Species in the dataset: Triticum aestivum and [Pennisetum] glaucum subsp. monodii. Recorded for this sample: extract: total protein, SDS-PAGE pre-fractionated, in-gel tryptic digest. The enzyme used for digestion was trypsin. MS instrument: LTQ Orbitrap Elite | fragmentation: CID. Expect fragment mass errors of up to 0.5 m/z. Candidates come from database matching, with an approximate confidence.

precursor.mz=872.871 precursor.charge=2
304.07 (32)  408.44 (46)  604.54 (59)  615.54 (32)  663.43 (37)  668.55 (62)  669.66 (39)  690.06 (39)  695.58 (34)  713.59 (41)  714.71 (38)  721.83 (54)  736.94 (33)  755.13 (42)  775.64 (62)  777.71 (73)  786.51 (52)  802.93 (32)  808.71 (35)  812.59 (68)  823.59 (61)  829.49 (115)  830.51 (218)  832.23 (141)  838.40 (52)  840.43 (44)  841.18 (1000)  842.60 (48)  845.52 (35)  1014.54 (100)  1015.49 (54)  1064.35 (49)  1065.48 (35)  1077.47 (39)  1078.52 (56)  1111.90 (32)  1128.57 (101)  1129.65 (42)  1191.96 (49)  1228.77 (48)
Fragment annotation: {"y4": 408.44, "y6": 668.55, "y8": 840.43, "y10": 1014.54, "y11": 1128.57, "y15²⁺": 786.51, "b10": 1077.47, "y10 13C": 1015.49, "y11 13C": 1129.65}
Best match: (ac)-MEGEKNSSGDLM(ox)SSSK (90%)
Modified residues: acetylation on the N-terminus and oxidation on M12
Monoisotopic mass: 1743.7291 Da
Explained intensity: 17%
Backbone bonds with an ion: 6 of 15